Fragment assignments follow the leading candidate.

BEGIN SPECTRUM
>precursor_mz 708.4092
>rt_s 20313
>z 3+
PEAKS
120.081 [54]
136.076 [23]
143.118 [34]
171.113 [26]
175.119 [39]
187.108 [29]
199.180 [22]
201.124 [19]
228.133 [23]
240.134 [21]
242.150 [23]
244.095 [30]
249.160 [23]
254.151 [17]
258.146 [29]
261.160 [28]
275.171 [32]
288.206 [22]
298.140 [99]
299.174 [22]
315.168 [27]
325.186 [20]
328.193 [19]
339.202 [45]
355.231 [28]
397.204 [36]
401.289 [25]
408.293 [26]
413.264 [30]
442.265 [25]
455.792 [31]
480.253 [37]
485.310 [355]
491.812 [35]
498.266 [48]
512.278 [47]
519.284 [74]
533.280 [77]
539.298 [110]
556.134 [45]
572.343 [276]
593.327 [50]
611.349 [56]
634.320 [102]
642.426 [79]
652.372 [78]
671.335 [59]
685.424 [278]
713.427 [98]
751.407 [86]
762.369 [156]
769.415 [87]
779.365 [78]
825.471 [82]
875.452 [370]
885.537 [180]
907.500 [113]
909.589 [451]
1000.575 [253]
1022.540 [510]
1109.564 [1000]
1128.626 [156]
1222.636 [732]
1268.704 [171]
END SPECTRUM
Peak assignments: 485.310: y4; 685.424: y6; 572.343: y5; 1000.575: y9; 885.537: y8; 1128.626: y10; 713.427: y13 2+; 769.415: b10; 751.407: b10-H2O; 611.349: b8; 498.266: b7; 339.202: internal PIQ; 480.253: b7-H2O; 143.118: a2; 275.171: y2; 258.146: y2-NH3; 355.231: internal LLQ; 171.113: b2; 228.133: b3; 299.174: b4
Ranking:
* AVGAGAALSALLQDSLLSPIQK [confident]
Modified residues: none | Molecular formula: C94H163N25O30 | Calculated mass: 2122.1998 Da | Explained intensity: 30% | Taxon: Toxoplasma gondii | Neutral mass: 2122.206 Da | Residues whose order the peaks leave open: A1-V2, G5-A7, S15-L16, P19-I20, Q21-K22

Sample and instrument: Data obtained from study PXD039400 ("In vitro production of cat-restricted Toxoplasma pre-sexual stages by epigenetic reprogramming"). Species in the dataset: Homo sapiens and Toxoplasma gondii RH. Conditions of this sample: strain: RH AP2XII-1 mAID / AP2XI-2 mAID; material: infected human foreskin fibroblast cells; genotype: AP2XII-1 and AP2XI-2 conditional double knockdown (auxin-inducible degron); treatment: indole-3-acetic acid (AP2 depletion); time: 48 h; medium: DMEM with 10% fetal bovine serum. Proteolysis was carried out with trypsin. The experiment used Q Exactive HF as its mass spectrometer.